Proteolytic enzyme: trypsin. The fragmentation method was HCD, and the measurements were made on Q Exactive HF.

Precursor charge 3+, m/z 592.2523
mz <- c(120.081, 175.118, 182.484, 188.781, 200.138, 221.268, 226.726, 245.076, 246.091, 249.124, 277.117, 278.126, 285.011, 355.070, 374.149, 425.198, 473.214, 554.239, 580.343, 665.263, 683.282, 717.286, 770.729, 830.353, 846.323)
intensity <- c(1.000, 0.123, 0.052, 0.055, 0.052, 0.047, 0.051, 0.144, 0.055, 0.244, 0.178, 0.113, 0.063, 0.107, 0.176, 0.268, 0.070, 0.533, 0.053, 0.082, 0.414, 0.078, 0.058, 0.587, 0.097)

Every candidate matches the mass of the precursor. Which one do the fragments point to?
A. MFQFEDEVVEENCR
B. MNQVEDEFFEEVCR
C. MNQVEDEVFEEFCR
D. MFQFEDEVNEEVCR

Chosen: C (MNQVEDEVFEEFCR).

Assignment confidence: confident, 99%
Marked peaks:
Imm-F: 120.081
y1: 175.118
ED internal: 245.076
b2: 246.091
FE-CO internal: 249.124
FE internal: 277.117
y2: 278.126
b3: 374.149
y3: 425.198
b4: 473.214
y4: 554.239
y5-H2O: 665.263
y5: 683.282
b6: 717.286
y6: 830.353
b7: 846.323